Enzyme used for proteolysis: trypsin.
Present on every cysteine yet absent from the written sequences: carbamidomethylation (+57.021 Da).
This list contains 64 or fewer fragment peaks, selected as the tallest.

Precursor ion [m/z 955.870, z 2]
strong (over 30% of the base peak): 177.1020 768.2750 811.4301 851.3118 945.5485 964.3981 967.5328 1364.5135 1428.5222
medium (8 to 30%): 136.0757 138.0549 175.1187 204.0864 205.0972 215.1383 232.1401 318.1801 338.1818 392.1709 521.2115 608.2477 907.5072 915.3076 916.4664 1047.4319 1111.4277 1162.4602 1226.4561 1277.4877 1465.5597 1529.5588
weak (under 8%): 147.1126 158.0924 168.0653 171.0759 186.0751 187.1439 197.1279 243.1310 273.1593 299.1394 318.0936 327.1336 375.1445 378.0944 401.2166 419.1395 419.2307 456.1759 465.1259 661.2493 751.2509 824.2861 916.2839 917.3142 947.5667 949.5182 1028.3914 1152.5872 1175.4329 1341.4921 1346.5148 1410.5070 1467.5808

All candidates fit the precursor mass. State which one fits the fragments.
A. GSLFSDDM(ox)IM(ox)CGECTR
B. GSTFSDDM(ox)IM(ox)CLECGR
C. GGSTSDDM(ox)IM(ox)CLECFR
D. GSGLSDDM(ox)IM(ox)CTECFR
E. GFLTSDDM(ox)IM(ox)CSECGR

Candidate E, GFLTSDDM(ox)IM(ox)CSECGR.

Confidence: very high, 99%
Peak identities: [(158.0924, "y1-NH3"), (175.1187, "y1"), (177.1020, "a2"), (205.0972, "b2"), (232.1401, "y2"), (318.0936, "internal SDD"), (318.1801, "b3"), (375.1445, "y3-NH3"), (378.0944, "internal DDM(ox)"), (392.1709, "y3"), (401.2166, "b4-H2O"), (419.1395, "internal TSDD"), (419.2307, "b4"), (465.1259, "internal SDDM(ox)"), (521.2115, "y4"), (608.2477, "y5"), (751.2509, "y6-NH3"), (768.2750, "y6"), (851.3118, "y7-CH4SO"), (915.3076, "y7"), (964.3981, "y8-CH4SO"), (1028.3914, "y8"), (1111.4277, "y9-CH4SO"), (1175.4329, "y9"), (1226.4561, "y10-CH4SO"), (1341.4921, "y11-CH4SO"), (1428.5222, "y12-CH4SO"), (1529.5588, "y13-CH4SO")]